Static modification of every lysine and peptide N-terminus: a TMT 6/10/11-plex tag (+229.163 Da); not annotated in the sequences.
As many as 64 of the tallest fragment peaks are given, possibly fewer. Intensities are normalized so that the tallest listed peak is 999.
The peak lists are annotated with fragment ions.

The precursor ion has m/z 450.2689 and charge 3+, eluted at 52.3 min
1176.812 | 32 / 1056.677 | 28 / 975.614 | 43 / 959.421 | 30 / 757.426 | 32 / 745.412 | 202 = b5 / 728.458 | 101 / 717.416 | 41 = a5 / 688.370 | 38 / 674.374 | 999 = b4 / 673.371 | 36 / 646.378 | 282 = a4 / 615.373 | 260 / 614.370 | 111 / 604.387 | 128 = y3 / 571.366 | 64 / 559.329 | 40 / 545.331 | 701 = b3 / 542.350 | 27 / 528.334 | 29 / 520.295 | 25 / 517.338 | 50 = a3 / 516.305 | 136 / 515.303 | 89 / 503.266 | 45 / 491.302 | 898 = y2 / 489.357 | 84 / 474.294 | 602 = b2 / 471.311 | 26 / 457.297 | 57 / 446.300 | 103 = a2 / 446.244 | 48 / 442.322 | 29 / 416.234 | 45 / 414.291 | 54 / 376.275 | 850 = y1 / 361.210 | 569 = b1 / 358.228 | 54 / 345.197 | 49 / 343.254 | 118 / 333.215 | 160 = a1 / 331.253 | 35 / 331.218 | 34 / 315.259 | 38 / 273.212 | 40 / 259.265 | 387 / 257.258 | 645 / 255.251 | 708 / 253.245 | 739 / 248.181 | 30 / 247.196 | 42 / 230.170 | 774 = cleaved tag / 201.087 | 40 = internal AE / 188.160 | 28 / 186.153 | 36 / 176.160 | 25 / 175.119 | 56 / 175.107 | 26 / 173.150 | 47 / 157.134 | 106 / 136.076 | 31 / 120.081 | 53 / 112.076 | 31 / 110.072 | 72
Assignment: MIAEAIDK [0.99]
Mods: only the fixed ones
Error: +0.8 ppm
Bond coverage: 7 of 7
Neutral mass: 1347.785 Da
Stretches of unproven order: none

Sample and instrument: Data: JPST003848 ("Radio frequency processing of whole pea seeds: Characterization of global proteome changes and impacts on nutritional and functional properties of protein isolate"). Sample: Lathyrus oleraceus subsp. oleraceus. Sample details: material: seed protein isolate. The protein sample was treated with trypsin for digestion. Measurements were performed with Q Exactive as the instrument.